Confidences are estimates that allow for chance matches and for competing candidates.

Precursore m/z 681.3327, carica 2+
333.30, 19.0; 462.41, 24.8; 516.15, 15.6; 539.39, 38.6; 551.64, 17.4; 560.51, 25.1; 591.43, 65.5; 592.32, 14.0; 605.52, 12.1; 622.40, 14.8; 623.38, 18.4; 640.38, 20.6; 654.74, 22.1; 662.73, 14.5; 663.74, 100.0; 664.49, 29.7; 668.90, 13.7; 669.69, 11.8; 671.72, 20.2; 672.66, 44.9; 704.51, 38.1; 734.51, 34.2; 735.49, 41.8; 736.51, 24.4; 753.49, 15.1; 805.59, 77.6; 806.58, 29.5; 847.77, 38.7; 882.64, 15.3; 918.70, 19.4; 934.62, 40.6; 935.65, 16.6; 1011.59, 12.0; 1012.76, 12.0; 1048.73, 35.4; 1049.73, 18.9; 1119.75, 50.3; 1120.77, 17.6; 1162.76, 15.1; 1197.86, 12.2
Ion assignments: y2 at 333.30, y3 at 462.41, y4 at 591.43, y5 at 704.51, y6 at 805.59, y7 at 934.62, y8 at 1048.73, y9 at 1119.75, y9^2 at 560.51, b5-H2O at 539.39, b6-H2O at 640.38, b7-H2O at 753.49, b8-H2O at 882.64, b9-H2O at 1011.59, p-H2O^2 at 672.66, y4 iso1 at 592.32, y6 iso1 at 806.58, y7 iso1 at 935.65, y8 iso1 at 1049.73, y9 iso1 at 1120.77
Rank 1: ELANETIEEWK (99%)
Formula: C60H92N14O22 | Matched intensity: 56% | Bonds covered: 8 of 10 | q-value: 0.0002 | Neutral mass: 1360.651 Da | Order not shown by the fragments: E1-L2, W10-K11

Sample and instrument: The analysed material came from Selaginella moellendorffii. Conditions of this sample: run type: fraction series; material: green tissue; extract: native protein extract, size exclusion chromatography; fraction: SEC fraction 05. Digestion: trypsin. The peptides were measured on Orbitrap Fusion Lumos. Low-resolution MS/MS; allow 0.5 m/z on fragment masses.